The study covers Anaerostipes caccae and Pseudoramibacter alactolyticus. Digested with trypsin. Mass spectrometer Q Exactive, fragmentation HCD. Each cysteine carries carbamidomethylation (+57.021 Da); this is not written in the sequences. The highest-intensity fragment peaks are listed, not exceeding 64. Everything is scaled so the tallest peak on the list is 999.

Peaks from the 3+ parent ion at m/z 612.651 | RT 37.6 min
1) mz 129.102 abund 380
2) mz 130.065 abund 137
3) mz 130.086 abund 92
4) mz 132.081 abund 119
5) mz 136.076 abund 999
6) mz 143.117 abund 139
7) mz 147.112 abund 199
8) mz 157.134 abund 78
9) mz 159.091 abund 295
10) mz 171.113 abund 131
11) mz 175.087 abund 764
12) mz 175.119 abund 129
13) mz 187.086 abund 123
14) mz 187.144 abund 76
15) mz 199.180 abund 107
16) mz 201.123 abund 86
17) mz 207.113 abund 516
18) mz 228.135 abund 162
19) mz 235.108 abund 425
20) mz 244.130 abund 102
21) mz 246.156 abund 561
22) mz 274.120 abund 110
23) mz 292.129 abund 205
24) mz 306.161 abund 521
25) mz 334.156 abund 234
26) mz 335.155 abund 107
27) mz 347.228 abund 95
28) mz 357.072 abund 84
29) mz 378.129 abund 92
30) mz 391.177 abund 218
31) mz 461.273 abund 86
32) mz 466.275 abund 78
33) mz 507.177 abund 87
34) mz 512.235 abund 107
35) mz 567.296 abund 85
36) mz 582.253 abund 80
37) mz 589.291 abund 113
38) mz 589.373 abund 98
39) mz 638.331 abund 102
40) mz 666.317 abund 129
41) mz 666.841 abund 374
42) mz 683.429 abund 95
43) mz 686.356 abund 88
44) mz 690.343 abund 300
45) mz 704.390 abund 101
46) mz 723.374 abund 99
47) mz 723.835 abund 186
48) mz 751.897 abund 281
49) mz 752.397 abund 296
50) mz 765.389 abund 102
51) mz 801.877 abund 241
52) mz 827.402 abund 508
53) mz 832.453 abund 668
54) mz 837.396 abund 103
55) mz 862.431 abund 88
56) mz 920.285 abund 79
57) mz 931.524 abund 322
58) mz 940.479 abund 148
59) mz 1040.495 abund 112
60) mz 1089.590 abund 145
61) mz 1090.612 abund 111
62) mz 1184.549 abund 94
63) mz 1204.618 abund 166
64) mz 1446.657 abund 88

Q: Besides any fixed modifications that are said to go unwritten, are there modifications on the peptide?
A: Yes: deamidation on N13.

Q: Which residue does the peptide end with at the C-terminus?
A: K, that is, lysine.

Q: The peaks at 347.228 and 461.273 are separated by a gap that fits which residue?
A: gap=114.045; residue=asparagine (N); residue mass=114.043

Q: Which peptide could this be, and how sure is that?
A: FWGLGADGTVGAN[Deamidated]KNSIK (0.98)

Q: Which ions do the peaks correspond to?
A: 832.45 [y8]; 306.16 [a2]; 129.10 [y1-H2O]; 666.84 [y14²⁺]; 931.52 [y9]; 752.40 [y16²⁺ isotope]; 159.09 [imm. W]; 751.90 [y16²⁺]; 334.16 [b2]; 391.18 [b3]; 147.11 [y1]; 1204.62 [y12]; 228.14 [internal GLG]; 1089.59 [y11]; 638.33 [y13²⁺]; 704.39 [y6]; 723.37 [y15²⁺]; 589.37 [y5]; 347.23 [y3]; 130.09 [y1-NH3]; 461.27 [y4]

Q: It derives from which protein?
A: Pyruvate:ferredoxin oxidoreductase (nifJ, B0MBA7, Anaerostipes caccae), residues 418 to 435.

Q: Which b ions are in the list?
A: b2 and b3.

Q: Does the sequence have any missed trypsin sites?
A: The count is 1, after K14.

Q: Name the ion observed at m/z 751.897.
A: The identity of the m/z 751.897 peak is y16²⁺: the last 16 residues (GLGADGTVGANKNSIK), charge 2+.